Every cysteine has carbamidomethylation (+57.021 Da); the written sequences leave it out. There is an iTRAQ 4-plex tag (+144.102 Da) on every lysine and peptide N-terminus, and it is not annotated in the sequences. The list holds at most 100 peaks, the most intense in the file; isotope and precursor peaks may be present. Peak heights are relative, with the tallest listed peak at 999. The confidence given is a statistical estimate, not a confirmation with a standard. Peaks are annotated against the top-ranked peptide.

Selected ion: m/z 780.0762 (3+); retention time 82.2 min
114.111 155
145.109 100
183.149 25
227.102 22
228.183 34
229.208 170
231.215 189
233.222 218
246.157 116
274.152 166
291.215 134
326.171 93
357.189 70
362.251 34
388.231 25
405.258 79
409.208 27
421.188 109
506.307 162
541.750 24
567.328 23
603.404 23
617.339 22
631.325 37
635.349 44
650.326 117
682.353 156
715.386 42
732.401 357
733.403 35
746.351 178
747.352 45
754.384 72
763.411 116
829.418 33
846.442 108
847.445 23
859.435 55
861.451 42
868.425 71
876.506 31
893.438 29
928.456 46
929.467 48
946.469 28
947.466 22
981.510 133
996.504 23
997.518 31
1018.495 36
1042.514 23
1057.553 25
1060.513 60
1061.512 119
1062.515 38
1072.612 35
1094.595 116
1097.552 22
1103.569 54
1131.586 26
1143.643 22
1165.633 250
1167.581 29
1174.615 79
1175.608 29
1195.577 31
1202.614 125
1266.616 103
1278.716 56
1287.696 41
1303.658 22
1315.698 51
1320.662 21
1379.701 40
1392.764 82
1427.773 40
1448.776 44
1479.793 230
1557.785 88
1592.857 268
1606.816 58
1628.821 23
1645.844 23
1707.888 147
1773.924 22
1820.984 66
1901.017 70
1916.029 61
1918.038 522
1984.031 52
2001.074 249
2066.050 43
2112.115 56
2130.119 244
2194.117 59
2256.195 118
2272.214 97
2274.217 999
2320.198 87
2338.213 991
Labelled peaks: -
Candidate: no confident match
Precursor neutral mass: 2337.207 Da

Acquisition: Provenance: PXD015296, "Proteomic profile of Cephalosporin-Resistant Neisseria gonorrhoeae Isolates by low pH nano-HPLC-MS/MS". Source organism: Neisseria gonorrhoeae. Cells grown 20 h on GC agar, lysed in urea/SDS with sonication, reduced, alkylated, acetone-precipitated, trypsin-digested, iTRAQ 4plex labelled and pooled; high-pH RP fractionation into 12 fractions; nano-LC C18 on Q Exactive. Proteins were proteolysed with trypsin. The spectra were recorded on Q Exactive.